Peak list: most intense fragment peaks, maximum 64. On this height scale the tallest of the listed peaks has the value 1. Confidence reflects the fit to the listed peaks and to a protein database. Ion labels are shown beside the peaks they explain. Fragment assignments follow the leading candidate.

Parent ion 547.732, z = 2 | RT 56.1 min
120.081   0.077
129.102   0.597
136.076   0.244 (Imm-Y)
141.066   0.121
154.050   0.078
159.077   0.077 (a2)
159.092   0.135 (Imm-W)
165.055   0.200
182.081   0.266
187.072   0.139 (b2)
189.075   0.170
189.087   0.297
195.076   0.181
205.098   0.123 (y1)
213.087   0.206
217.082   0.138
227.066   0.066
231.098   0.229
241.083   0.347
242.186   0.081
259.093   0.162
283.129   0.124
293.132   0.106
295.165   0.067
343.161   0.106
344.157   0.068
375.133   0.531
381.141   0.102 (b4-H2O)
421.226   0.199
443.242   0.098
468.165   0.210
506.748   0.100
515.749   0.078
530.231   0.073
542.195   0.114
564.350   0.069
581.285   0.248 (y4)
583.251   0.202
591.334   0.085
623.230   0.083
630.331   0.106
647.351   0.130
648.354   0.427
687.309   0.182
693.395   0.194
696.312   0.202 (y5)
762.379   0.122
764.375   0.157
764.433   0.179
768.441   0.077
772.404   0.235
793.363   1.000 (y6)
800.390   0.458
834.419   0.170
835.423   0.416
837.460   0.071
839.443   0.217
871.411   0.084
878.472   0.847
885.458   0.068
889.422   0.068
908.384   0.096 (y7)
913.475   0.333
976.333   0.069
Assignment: GEDPDGRYW - 0.99
PTMs: none
Calculated monoisotopic mass: 1093.4465 Da
Matched intensity: 19%
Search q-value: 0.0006
From protein: Valine--tRNA ligase (VARS1, P26640)
Protein positions: 746-754
Residues whose order the peaks leave open: G1-E2, G6-Y8
Probably mixed in: SENAERILY [z=2] - y1 182.081, b2 217.082, y2 295.165, y4 564.350, b6 687.309, y5 693.395, y6 764.433, b7 800.390, y7 878.472, b8 913.475

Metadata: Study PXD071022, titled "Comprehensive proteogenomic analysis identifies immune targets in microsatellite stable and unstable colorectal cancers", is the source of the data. Organism: Homo sapiens. The sample: material: primary tumor tissue (sigmoid colon); clinical group: colon adenocarcinoma; extract: HLA class I peptides (W6/32 immunoprecipitation). No protease digestion was performed before the peptides were measured. The spectra were recorded on Orbitrap Ascend.